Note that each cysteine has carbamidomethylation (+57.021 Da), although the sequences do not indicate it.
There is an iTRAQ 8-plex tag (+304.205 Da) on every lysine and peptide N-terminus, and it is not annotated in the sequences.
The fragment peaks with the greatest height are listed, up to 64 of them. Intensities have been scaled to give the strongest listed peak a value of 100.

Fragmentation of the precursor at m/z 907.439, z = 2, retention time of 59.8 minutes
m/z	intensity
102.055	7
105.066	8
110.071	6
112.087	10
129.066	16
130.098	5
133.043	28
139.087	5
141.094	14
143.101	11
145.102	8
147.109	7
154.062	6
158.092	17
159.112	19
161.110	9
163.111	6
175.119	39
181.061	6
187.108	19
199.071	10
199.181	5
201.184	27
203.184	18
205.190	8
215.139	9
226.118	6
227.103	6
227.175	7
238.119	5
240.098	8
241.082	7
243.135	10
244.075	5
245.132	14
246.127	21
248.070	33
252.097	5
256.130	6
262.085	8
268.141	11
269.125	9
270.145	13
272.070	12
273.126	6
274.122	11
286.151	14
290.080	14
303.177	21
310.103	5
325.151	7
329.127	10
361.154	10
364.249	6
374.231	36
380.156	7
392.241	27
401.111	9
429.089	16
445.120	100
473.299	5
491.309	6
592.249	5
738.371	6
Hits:
1) SVSCILEECEQR: high
Mods: only the fixed ones
Elemental formula: C66[13C]7H124N21[15N]O27S2
Calculated monoisotopic mass: 1812.8653 Da
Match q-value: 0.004
Peak annotations: 102.06 -> imm. E | 112.09 -> imm. R-17 | 133.04 -> imm. C(cam) | 158.09 -> y1-17 | 175.12 -> y1 | 286.15 -> y2-17 | 303.18 -> y2 | 364.25 -> a1 | 392.24 -> b1 | 473.30 -> b2-18 | 491.31 -> b2 | 592.25 -> y4 | 738.37 -> b4

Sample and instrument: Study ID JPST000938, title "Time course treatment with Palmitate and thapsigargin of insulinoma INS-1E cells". Organism(s): Rattus rattus. Sample conditions: material: INS-1E insulinoma cells; strain: INS-1E. Peptides were produced with trypsin as the protease. MS/MS on LTQ Orbitrap Velos, fragmentation by HCD.